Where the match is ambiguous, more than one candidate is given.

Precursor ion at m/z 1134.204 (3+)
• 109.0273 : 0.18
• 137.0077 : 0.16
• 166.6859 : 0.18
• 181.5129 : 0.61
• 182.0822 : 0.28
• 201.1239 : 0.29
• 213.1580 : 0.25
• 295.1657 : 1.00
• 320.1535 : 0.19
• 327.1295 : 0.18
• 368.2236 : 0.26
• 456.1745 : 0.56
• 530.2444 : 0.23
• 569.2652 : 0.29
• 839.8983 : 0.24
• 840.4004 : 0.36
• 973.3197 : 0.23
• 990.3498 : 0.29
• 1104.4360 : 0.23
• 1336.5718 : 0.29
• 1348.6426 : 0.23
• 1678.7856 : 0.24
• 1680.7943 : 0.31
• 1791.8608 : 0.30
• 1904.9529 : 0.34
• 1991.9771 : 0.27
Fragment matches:
| m/z | ion |
|---|---|
| 182.0822 | y1 |
| 201.1239 | b2 |
| 295.1657 | y2 |
| 327.1295 | int. DNP |
| 456.1745 | int. PDNE |
| 530.2444 | b5 |
| 839.8983 | b15++ |
| 840.4004 | b15++ isotope |
| 1678.7856 | b15 |
| 1791.8608 | b16 |
| 1904.9529 | b17 |
| 1991.9771 | b18 |
Leading candidate: SLAEEYGLDTINKDEIISSMDNPDNEIVLY, 0.90
Molecular formula: C147H230N34O56S
Monoisotopic mass: 3399.5916 Da
Matched intensity: 54%
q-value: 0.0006
From protein: NEDD8-activating enzyme E1 regulatory subunit (NAE1, Q13564)

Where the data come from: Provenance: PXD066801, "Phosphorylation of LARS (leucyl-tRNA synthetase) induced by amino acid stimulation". The biological material was derived from Homo sapiens. Protease: trypsin. The instrument was Orbitrap Eclipse.